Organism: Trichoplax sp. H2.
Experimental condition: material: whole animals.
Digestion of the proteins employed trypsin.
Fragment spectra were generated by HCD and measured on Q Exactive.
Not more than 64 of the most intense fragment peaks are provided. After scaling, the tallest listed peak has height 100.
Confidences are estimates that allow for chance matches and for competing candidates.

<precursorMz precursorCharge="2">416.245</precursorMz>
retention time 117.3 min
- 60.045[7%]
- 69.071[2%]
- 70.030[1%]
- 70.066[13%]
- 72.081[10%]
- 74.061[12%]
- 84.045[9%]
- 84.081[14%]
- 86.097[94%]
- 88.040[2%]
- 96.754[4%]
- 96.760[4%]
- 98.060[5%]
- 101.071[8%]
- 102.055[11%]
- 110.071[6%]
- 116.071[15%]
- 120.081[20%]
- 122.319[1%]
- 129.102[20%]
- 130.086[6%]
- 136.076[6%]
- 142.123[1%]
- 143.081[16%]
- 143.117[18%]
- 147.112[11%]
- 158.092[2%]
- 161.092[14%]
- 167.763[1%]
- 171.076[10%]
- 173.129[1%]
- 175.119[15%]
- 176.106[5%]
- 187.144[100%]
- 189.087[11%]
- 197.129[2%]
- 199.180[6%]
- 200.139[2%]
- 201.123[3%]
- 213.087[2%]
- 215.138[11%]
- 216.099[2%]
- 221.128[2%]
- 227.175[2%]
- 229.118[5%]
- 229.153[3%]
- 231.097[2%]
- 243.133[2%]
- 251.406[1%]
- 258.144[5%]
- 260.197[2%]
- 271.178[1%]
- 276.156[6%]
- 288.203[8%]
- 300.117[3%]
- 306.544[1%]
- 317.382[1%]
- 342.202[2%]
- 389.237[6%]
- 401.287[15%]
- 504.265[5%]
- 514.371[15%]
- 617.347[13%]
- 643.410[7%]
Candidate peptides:
#1 TIIDIEK (confidence 0.99)
Calculated mass: 830.4749 Da; Matched intensity: 57%; Backbone bonds with an ion: 5 of 6
Peaks accounted for:
74.06  a1
84.05  imm(E-H2O)
84.08  imm(K-NH3)
86.10  imm(L/I)
88.04  imm(D)
102.06  imm(E)
129.10  y1-H2O
130.09  y1-NH3
147.11  y1
187.14  a2
197.13  b2-H2O
199.18  II-CO internal
201.12  ID-CO internal
215.14  b2
227.18  II internal
229.12  ID internal
243.13  IE internal
258.14  y2-H2O
276.16  y2
342.20  IID internal
389.24  y3
504.27  y4
617.35  y5